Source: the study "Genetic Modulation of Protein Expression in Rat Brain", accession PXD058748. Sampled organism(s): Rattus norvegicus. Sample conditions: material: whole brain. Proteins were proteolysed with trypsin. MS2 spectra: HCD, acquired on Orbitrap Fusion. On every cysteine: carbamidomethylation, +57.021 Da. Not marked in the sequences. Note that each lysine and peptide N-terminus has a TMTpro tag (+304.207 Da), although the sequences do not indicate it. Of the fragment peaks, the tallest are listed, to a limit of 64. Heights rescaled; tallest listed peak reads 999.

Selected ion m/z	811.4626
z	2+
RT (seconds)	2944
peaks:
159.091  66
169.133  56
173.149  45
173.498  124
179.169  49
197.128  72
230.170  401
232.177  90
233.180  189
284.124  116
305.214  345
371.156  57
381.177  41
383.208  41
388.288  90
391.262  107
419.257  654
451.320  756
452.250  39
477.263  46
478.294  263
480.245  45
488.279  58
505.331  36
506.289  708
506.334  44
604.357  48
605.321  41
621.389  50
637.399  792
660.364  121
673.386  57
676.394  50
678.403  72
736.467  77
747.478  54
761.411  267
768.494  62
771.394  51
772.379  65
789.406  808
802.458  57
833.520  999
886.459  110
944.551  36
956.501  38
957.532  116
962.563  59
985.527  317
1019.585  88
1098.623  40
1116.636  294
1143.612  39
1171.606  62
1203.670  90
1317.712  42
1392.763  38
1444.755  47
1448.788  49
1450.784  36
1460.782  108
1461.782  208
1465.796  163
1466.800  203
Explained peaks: imm(W) 159.091, PV-CO internal 169.133, PV internal 197.128, PGE internal 284.124, cleaved tag 305.214, SPGE internal 371.156, PGEP internal 381.177, PVW internal 383.208, a1 391.262, b1 419.257, y1 451.320, a2 478.294, PGEPV internal 480.245, b2-H2O 488.279, b2 506.289, y2 637.399, b4 660.364, y3 736.467, a5 761.411, b5-H2O 771.394, b5-NH3 772.379, b5 789.406, p-H2O^2 802.458, y4 833.520, b6 886.459, y5-H2O 944.551, a7 957.532, y5 962.563, b7 985.527, y6 1019.585, y7-H2O 1098.623, y7 1116.636, a8 1143.612, b8 1171.606, y8 1203.670
ID: NSPGEPVWK
ID confidence: 99%
Molecular formula: C62[13C]14H118N14[15N]4O20; Precursor mass error: -0.9 ppm; Bond coverage: 8 of 8; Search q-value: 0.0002; Stretches of unproven order: none